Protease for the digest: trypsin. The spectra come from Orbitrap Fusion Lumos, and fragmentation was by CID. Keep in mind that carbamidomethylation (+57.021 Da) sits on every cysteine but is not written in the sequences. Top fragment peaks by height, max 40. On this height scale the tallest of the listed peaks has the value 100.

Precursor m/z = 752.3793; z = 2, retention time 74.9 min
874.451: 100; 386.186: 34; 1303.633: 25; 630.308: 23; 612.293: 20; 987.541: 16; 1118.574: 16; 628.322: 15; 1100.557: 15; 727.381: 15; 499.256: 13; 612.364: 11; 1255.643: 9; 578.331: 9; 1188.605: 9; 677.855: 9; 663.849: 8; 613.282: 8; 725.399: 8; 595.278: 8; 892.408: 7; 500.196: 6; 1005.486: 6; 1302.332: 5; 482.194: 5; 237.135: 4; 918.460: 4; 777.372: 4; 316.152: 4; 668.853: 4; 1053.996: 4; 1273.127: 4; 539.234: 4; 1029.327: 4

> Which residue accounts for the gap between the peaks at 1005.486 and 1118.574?
The gap amounts to 113.088; the matching residue is leucine or isoleucine (L/I) at residue mass 113.084.

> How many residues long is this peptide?
13 residues in total.

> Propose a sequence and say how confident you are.
SIDSNIFDLLHVM [99%]

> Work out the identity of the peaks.
237.135 → internal HV
316.152 → b(3)
386.186 → y(3)
500.196 → b(5)-NH3
612.293 → b(6)-H2O
612.364 → y(5)
613.282 → b(6)-NH3
628.322 → b(11)^2
630.308 → b(6)
668.853 → b(12)-H2O^2
677.855 → b(12)^2
727.381 → y(6)
777.372 → b(7)
874.451 → y(7)
892.408 → b(8)
987.541 → y(8)
1005.486 → b(9)
1100.557 → b(10)-H2O
1118.574 → b(10)
1188.605 → y(10)
1255.643 → b(11)
1303.633 → y(11)